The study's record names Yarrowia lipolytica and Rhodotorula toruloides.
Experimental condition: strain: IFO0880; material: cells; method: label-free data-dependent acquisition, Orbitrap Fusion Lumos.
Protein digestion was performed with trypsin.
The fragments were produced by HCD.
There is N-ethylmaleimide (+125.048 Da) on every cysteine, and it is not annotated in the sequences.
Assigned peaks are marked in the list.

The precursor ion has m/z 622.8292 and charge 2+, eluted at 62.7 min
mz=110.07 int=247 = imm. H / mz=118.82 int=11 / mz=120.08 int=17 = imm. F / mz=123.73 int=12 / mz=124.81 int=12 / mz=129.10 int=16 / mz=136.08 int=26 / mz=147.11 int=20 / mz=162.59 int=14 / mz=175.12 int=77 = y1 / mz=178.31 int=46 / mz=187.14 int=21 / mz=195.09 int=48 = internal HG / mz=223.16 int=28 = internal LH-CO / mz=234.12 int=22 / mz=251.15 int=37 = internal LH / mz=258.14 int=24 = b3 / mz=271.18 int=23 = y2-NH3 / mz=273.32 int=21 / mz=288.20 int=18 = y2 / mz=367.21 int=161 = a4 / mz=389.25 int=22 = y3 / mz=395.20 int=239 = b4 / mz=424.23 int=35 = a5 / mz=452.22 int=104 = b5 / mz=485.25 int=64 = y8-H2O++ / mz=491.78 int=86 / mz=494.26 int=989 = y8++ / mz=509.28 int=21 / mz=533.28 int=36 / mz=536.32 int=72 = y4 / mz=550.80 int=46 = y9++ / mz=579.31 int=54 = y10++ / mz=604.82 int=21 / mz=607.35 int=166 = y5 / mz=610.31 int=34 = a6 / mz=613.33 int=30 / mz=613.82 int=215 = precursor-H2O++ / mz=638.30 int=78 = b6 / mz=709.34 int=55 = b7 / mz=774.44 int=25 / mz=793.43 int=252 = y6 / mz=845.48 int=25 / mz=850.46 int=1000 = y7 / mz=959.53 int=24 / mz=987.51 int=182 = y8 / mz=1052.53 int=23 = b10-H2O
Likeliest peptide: SGLHGWAFTLR (confidence 0.75); SGLHGWAFTIR (confidence 0.25)
The I/L forms fit the peaks equally well.
Precursor neutral mass: 1243.644 Da